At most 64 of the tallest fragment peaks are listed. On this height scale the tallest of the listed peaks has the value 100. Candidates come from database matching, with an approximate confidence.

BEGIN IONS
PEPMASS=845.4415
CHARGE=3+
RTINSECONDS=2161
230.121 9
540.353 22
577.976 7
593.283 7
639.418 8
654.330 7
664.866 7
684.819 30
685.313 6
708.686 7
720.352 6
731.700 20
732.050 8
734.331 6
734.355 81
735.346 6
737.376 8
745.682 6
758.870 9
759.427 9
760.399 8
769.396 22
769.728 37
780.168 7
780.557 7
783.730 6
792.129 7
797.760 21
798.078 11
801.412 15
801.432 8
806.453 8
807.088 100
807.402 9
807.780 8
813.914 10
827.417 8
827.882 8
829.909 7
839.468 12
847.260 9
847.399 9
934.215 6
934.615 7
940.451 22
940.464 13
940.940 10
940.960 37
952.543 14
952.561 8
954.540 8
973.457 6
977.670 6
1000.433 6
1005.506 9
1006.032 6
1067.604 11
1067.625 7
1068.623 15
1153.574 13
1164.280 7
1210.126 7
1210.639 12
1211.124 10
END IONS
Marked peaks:
m/z 1067.60: y10
m/z 684.82: b11 2+
m/z 734.36: b12 2+
m/z 847.40: b14 2+
m/z 940.45: b16 2+
m/z 1153.57: b20 2+
m/z 1210.13: b21 2+
m/z 952.54: y9-H2O
m/z 940.96: b16 2+ M+1
Suggested sequence: ALRNYEYYASHVPESVKNALIP
Confidence: fairly high
Modifications: none
Calculated mass: 2533.2965 Da
Backbone bonds with an ion: 6 of 21
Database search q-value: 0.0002
Protein match: 3'(2'),5'-bisphosphate nucleotidase 1 (Bpnt1, Q9Z0S1)
Position in protein: 287-308
Organism: Mus musculus
Measured neutral mass: 2533.303 Da
Stretches of unproven order: A1-H11, P13-E14, S15-V16, K17-L20

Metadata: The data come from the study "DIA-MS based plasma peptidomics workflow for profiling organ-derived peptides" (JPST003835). In terms of species, the sample is from Mus musculus. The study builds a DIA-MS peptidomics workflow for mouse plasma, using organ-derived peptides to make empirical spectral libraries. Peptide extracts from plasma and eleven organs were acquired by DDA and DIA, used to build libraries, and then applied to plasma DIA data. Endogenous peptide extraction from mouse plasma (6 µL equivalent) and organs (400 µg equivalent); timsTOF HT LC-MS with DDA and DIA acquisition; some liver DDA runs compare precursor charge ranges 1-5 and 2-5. Sample conditions: material: liver; extract: endogenous peptide extract. Protease: none. MS instrument: timsTOF HT.